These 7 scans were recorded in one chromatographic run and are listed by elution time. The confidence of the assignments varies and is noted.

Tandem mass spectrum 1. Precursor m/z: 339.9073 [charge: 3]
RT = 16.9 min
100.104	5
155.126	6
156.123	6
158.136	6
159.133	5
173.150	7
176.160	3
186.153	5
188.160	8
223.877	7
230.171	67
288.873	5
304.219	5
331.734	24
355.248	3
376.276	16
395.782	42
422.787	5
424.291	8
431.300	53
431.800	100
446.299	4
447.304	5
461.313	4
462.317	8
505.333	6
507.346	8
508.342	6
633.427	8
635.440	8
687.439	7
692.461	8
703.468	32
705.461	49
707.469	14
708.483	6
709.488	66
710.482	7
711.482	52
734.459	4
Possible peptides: no reliable match

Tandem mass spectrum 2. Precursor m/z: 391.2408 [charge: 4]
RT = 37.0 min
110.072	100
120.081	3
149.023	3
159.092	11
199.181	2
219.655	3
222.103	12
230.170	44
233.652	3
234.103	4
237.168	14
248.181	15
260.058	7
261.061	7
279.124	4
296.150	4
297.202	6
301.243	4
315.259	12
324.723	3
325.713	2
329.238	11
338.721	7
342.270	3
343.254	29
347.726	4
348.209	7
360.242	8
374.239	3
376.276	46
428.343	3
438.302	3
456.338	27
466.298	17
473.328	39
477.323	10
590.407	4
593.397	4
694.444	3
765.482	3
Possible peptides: unassigned

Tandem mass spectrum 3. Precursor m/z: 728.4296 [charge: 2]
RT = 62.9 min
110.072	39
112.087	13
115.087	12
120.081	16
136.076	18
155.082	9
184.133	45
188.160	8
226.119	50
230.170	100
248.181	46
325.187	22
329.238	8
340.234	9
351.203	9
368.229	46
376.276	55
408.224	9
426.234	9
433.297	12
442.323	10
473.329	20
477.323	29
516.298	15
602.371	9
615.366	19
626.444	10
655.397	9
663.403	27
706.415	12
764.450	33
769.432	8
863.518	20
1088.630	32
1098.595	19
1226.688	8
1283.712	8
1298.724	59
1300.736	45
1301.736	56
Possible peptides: unassigned

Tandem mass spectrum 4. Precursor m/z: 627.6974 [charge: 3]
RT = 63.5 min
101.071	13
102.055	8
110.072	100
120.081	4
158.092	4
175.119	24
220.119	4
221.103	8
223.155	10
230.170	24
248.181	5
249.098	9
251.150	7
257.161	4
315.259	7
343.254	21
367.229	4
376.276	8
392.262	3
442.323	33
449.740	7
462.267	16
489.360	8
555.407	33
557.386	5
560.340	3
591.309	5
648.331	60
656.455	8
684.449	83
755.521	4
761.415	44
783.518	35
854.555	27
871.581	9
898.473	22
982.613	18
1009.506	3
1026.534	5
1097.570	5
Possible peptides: unidentified
Seems to contain ions of: (tmt)-LVLEVAQHLGESTVR, 3+, precursor 627.37. Ions: 175.12 [y1] | 442.32 [b2] | 462.27 [y4] | 555.41 [b3] | 591.31 [y5] | 648.33 [y6] | 684.45 [b4] | 761.42 [y7] | 783.52 [b5] | 854.56 [b6] | 898.47 [y8] | 982.61 [b7] | 1026.53 [y9] | 1097.57 [y10]

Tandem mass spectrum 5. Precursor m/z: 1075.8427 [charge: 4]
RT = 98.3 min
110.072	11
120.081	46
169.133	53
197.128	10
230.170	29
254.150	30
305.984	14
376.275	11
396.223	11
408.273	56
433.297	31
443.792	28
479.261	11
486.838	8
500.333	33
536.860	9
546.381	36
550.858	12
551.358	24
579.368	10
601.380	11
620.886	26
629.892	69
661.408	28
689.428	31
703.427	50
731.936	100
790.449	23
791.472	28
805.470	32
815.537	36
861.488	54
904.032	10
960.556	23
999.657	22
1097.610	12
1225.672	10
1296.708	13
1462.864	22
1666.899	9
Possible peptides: unassigned

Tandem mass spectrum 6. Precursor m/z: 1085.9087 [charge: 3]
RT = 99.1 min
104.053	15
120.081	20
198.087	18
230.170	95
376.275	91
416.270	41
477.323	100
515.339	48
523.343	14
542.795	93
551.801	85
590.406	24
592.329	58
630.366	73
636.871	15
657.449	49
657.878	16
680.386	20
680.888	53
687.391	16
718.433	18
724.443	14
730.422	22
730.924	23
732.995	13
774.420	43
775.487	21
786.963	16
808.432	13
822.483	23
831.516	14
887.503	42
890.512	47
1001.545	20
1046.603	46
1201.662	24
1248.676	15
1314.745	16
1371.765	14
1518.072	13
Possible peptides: not identified

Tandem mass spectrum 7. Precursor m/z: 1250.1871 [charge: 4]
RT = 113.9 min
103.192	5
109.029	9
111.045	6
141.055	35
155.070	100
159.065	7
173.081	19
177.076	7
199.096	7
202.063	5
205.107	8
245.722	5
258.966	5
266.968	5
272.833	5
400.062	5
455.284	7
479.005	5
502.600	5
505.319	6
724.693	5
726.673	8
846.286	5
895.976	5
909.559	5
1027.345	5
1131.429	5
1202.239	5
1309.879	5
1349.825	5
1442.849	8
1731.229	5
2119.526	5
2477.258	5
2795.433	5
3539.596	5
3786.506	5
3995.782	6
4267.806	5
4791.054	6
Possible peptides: no confident match

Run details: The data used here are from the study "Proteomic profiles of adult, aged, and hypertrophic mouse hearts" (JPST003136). Species of origin: Mus musculus. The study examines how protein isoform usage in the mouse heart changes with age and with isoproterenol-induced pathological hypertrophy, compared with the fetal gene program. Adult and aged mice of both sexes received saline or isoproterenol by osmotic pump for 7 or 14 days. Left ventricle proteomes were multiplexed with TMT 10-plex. Left ventricles homogenized and sonicated, trypsin digested, TMT 10-plex labelled, high-pH reversed-phase fractionated; nanoLC on Easy-nLC, 120 min gradient, Q-Exactive HF DDA top 15. The sample: strain: C57BL/6J; material: heart left ventricle. The proteins had been digested by trypsin. The peptide ions were fragmented by HCD.